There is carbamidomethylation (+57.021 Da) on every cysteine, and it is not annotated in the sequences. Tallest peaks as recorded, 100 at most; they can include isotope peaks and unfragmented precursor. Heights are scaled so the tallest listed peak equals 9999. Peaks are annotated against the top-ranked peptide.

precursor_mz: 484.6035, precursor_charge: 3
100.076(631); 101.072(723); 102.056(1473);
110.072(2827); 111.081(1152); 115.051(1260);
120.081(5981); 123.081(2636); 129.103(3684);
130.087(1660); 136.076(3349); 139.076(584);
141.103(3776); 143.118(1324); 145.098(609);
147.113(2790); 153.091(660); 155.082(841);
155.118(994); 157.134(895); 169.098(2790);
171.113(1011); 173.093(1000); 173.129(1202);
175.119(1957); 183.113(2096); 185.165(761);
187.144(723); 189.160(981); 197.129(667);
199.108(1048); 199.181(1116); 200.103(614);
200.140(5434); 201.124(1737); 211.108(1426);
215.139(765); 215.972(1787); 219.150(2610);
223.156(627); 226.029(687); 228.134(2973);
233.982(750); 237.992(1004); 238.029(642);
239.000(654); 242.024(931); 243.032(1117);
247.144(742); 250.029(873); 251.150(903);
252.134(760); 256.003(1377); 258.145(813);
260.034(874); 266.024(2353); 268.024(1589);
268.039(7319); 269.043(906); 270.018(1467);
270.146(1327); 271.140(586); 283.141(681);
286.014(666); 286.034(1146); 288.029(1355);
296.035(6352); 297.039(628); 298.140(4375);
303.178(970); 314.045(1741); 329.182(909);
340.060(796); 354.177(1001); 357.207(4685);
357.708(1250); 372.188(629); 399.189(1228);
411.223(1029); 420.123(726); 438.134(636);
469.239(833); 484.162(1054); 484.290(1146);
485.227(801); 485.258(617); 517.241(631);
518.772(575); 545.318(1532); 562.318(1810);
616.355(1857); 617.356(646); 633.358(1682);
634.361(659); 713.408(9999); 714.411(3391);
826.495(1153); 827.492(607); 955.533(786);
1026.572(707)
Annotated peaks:
175.119: y1 +R
303.178: y2 +Q
545.318: y3 +K(gg)
616.355: y4 +A
713.408: y5 +P
357.207: y5++
826.495: y6 +L
955.533: y7 +E
1026.572: y8 +A
562.318: y9++ +P
228.134: b2 +NL
329.182: b3 +T
211.108: b2-NH3
200.140: a2
252.134: TPA-H2O internal
270.146: TPA internal
298.140: PAE internal
399.189: TPAE internal
411.223: PAEL internal
101.072: imm Q
102.056: imm E
357.708: y5++ 13C
617.356: y4 13C
714.411: y5 13C
827.492: y6 13C
Peptide: NLTPAELPAK(gg)QR
Confidence in the match: 0.99
Modifications: a diglycine remnant of ubiquitin on K10
Error: -0.4 ppm
Matched intensity: 33%
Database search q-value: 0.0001
From protein: Single-strand selective monofunctional uracil DNA glycosylase (SMUG1, Q53HV7)
Residues: 176-187
Taxon: Homo sapiens
Stretches of unproven order: N1-L2

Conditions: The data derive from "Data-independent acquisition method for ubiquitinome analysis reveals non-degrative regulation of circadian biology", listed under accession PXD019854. The sample was prepared from Homo sapiens. Conditions of this sample: strain: U2OS; material: cells; treatment: MG132 (proteasome inhibitor); dose: 10 µM; time: 4 h; medium: DMEM with 10% fetal bovine serum; extract: diGly (K-ε-GG) antibody enrichment; fraction: pool P1. enzyme=trypsin. Peptides were fragmented with HCD and the spectra were recorded on Q Exactive.